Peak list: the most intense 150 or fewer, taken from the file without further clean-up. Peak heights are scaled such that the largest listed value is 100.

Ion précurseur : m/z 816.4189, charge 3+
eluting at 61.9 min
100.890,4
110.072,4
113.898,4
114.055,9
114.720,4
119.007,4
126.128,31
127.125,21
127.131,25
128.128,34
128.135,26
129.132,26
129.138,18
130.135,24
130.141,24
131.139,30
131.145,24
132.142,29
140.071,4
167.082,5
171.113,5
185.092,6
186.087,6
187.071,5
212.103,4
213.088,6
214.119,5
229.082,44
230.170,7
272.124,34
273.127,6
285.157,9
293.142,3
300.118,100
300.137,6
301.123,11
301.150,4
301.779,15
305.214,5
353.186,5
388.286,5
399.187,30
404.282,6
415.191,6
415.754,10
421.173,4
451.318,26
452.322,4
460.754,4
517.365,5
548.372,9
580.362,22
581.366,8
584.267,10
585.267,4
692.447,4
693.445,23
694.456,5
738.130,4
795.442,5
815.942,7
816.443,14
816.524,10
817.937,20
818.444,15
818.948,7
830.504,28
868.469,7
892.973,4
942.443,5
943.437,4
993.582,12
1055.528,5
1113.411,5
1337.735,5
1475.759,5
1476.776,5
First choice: [+42.0106]-ADAVNAQTPSLSEQYHLEK[+304.2071] (prob. 0.99)
Chemical formula: C100[13C]7H168N26[15N]2O37 | Matched intensity: 76% | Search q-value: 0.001 | Protein match: Cytochrome c oxidase subunit 6b-1 (COX6B-1, Q9S7L9) | Organism: Arabidopsis thaliana | Measured neutral mass: 2446.235 Da | Stretches of unproven order: N5-A6, T8-Y15
Peak assignments:
* 451.318 = y1
* 580.362 = y2
* 693.445 = y3
* 830.504 = y4
* 415.754 = y4(2+)
* 868.469 = y12(2+)
* 114.055 = b1
* 229.082 = b2
* 300.118 = b3
* 399.187 = b4
* 584.267 = b6
* 272.124 = a3
* 167.082 = int. PS-H2O
* 171.113 = int. AV
* 185.092 = int. PS
* 186.087 = int. NA
* 187.071 = int. DA
* 214.119 = int. VN
* 285.157 = int. AVN
* 301.150 = int. AQT
* 415.191 = int. NAQT
* 421.173 = int. EQY
* 110.072 = imm H
* 305.214 = intact tag
* 126.128 = reporter
* 127.125 = reporter
* 127.131 = reporter
* 128.128 = reporter
* 128.135 = reporter
* 129.132 = reporter
* 129.138 = reporter
* 130.135 = reporter
* 130.141 = reporter
* 131.139 = reporter
* 131.145 = reporter
* 132.142 = reporter
* 273.127 = a3 M+1
* 301.123 = b3 M+1
* 452.322 = y1 M+1
* 581.366 = y2 M+1
* 585.267 = b6 M+1

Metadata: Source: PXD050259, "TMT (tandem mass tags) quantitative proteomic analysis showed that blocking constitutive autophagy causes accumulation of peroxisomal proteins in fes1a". Taxon: Arabidopsis thaliana. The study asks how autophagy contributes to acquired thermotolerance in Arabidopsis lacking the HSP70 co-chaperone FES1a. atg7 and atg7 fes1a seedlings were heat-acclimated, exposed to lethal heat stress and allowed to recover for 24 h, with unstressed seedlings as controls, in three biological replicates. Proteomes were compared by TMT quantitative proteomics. Sample conditions: material: seedlings; medium: MS solid medium. The proteins were cleaved with trypsin. Mass spectrometer: Q Exactive HF. Fragmentation method: HCD.